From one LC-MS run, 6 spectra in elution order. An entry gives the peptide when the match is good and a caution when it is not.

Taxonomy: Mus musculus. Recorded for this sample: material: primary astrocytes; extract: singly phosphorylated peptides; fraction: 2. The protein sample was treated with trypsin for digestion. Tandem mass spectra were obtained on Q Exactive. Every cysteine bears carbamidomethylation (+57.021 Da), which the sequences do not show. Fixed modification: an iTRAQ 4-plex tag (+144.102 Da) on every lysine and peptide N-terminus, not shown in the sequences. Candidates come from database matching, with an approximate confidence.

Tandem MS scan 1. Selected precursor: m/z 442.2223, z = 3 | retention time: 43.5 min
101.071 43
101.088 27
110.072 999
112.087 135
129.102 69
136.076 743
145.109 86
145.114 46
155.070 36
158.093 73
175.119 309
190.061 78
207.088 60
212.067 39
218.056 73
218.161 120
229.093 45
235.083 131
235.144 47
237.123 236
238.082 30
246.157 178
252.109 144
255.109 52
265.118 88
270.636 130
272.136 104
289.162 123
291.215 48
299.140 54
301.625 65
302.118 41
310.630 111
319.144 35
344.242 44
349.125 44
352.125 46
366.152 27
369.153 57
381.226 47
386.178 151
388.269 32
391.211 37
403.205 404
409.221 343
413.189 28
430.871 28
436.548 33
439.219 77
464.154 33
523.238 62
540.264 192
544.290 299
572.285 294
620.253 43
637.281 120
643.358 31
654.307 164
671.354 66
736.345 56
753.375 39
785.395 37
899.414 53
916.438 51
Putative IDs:
#1 TYYVNHNNR (99%)
Organism: Mus musculus
Annotated peaks:
- H immonium, 110.072
- R-NH3 immonium, 112.087
- Y immonium, 136.076
- whole tag, 145.109
- y1-NH3, 158.093
- y1, 175.119
- a1, 218.161
- NN internal, 229.093
- b1, 246.157
- NH internal, 252.109
- y4(2+), 270.636
- y2-NH3, 272.136
- y2, 289.162
- y5-NH3(2+), 319.144
- NHN internal, 366.152
- a2, 381.226
- y3-NH3, 386.178
- b2-H2O, 391.211
- y3, 403.205
- b2, 409.221
- parent-NH3(3+), 436.548
- y4-NH3, 523.238
- y4, 540.264
- a3, 544.290
- b3, 572.285
- y5-NH3, 637.281
- a4, 643.358
- y5, 654.307
- b4, 671.354
- y6-NH3, 736.345
- y6, 753.375
- b5, 785.395
- y7-NH3, 899.414
- y7, 916.438

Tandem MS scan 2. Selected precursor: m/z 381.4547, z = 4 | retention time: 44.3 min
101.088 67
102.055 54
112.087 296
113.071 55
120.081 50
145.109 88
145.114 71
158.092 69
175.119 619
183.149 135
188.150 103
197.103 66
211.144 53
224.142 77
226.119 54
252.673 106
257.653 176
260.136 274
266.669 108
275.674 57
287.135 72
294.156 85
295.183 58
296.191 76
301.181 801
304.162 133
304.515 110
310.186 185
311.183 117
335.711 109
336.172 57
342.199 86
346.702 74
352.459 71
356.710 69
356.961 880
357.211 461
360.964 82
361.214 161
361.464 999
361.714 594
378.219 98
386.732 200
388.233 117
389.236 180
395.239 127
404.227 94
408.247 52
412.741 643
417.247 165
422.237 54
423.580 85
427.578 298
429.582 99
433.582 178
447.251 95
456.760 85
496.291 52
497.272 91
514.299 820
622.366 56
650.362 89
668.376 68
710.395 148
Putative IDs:
#1 DKS(+79.97)PGRPLER (99%)
Organism: Mus musculus
Annotated peaks:
- E immonium, 102.055
- R-NH3 immonium, 112.087
- whole tag, 145.109
- y1-NH3, 158.092
- y1, 175.119
- PL-CO internal, 183.149
- PL internal, 211.144
- y4(2+), 257.653
- b1, 260.136
- b2(2+), 266.669
- y2-NH3, 287.135
- b3-H3PO4(2+), 301.181
- y2, 304.162
- PGR internal, 311.183
- parent-H3PO4(4+), 356.961
- parent-H3PO4(4+) 13C, 357.211
- b5-H3PO4(2+), 378.219
- y7-NH3(2+), 404.227
- y7(2+), 412.741
- y3, 417.247
- y8-H3PO4(2+), 447.251
- y4-H2O, 496.291
- y4-NH3, 497.272
- y4, 514.299
- PGRPLE internal, 650.362
- y6-NH3, 710.395

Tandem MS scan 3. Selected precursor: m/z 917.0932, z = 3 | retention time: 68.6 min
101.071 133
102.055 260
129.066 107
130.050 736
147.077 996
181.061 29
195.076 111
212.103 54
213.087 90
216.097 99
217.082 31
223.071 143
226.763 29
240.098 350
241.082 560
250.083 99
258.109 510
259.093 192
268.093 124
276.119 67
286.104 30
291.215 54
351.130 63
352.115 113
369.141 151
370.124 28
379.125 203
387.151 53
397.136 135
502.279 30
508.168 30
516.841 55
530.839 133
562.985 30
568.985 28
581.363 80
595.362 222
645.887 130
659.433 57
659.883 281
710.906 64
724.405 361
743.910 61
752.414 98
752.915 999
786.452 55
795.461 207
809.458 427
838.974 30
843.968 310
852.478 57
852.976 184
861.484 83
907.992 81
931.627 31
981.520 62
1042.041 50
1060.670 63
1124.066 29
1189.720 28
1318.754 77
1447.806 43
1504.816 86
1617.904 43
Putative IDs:
#1 KLEKEEEEGISQES(+79.97)SEEEQ (45%)
#2 KLEKEEEEGISQESS(+79.97)EEEQ (35%)
#3 KLEKEEEEGIS(+79.97)QESSEEEQ (20%)
These differ only in where the modification sits.
Annotated peaks (best match):
- Q immonium, 101.071
- E immonium, 102.055
- y1-H2O, 129.066
- y1-NH3, 130.050
- y1, 147.077
- SQ internal, 216.097
- SE internal, 217.082
- y2-H2O, 258.109
- y2-NH3, 259.093
- y2, 276.119
- y3-H2O, 387.151
- b5(2+), 530.839
- b6(2+), 595.362
- b3, 659.433
- b7(2+), 659.883
- b8(2+), 724.405
- b9-H2O(2+), 743.910
- b9(2+), 752.915
- b10(2+), 809.458
- b11-H2O(2+), 843.968
- b11(2+), 852.976
- b12-H2O(2+), 907.992
- b4, 931.627
- b13(2+), 981.520
- b5, 1060.670
- b16-H3PO4(2+), 1124.066
- b6, 1189.720
- b7, 1318.754
- b8, 1447.806
- b9, 1504.816
- b10, 1617.904

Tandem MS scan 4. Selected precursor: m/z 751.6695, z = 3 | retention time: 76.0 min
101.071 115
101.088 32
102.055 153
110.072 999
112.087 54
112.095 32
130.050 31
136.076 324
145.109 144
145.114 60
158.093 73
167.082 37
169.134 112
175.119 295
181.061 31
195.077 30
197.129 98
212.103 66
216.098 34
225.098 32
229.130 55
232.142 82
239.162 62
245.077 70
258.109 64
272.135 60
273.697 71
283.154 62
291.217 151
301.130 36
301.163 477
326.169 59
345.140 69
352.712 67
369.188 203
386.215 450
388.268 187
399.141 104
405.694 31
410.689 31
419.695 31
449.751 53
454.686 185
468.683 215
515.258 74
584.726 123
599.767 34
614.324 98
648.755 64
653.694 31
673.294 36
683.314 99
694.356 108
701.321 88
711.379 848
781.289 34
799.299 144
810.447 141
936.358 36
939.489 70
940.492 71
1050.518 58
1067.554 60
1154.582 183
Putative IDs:
#1 SS(+79.97)PSTDHYSQEVPVEPNR (95%)
Organism: Mus musculus
Annotated peaks:
- Q immonium, 101.071
- E immonium, 102.055
- H immonium, 110.072
- R-NH3 immonium, 112.087
- Y immonium, 136.076
- whole tag, 145.109
- y1-NH3, 158.093
- VP-CO internal, 169.134
- y1, 175.119
- VP internal, 197.129
- PN internal, 212.103
- SQ internal, 216.098
- b1, 232.142
- QE internal, 258.109
- y2-NH3, 272.135
- HY internal, 301.130
- b2-H3PO4, 301.163
- EVP internal, 326.169
- SQE internal, 345.140
- y3-NH3, 369.188
- y3, 386.215
- b2, 399.141
- b7-H3PO4(2+), 419.695
- b7(2+), 468.683
- y4, 515.258
- b9-H2O(2+), 584.726
- y5, 614.324
- b10-H2O(2+), 648.755
- b11-H3PO4(2+), 673.294
- y6-NH3, 694.356
- b6-H3PO4, 701.321
- y6, 711.379
- b6-H2O, 781.289
- b6, 799.299
- y7, 810.447
- b7, 936.358
- y8, 939.489
- y8 13C, 940.492
- y9-NH3, 1050.518
- y9, 1067.554
- y10, 1154.582

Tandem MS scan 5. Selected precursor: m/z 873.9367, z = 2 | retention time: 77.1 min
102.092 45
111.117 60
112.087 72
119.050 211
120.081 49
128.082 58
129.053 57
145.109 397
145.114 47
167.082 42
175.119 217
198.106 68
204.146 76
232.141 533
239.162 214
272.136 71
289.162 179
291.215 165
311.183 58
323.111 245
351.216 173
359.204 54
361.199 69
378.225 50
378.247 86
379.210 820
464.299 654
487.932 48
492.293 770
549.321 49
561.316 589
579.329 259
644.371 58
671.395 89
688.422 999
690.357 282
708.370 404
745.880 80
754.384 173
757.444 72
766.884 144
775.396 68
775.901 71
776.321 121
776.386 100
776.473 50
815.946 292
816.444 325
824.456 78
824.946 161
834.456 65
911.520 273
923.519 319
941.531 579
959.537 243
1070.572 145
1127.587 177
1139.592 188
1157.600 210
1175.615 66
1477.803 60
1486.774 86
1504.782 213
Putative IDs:
#1 SFLSEPSS(+79.97)PGRSK (95%)
#2 SFLSEPS(+79.97)SPGRSK (5%)
These differ only in where the modification sits.
Organism: Mus musculus
Annotated peaks (best match):
- R-NH3 immonium, 112.087
- F immonium, 120.081
- whole tag, 145.109
- a1, 204.146
- b1, 232.141
- y1, 291.215
- PGR internal, 311.183
- a2, 351.216
- b2-H2O, 361.199
- y2, 378.247
- b2, 379.210
- a3, 464.299
- b3, 492.293
- b4-H2O, 561.316
- b4, 579.329
- y5-NH3, 671.395
- y5, 688.422
- b5-H2O, 690.357
- b5, 708.370
- y6-H3PO4, 757.444
- parent-H3PO4(2+), 824.946
- y8-H3PO4, 941.531
- y9-H3PO4, 1070.572
- y10-H3PO4, 1157.600

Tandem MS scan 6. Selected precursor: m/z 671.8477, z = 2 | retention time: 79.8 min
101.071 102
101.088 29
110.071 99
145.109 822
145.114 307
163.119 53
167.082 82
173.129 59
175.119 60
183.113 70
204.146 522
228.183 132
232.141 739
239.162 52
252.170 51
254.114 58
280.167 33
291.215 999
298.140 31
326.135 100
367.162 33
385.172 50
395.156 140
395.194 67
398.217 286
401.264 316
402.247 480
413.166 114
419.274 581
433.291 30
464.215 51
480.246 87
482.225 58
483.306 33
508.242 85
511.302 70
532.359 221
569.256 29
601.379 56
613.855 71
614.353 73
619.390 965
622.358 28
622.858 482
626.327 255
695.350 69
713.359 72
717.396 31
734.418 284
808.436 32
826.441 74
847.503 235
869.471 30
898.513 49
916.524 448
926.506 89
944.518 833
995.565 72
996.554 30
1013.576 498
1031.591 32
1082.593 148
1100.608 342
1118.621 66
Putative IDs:
#1 SPS(+79.97)IDSIQK (98%)
Annotated peaks:
- Q immonium, 101.071
- whole tag, 145.109
- a1, 204.146
- b1, 232.141
- y1, 291.215
- b3-H3PO4, 398.217
- y2-H2O, 401.264
- y2-NH3, 402.247
- y2, 419.274
- b4-H3PO4, 511.302
- y3, 532.359
- y4-H2O, 601.379
- y4, 619.390
- parent-H3PO4(2+), 622.858
- b5-H3PO4, 626.327
- b6-H3PO4, 713.359
- y5-NH3, 717.396
- y5, 734.418
- b7-H3PO4, 826.441
- y6, 847.503
- y7-H3PO4, 916.524
- y8-H3PO4, 1013.576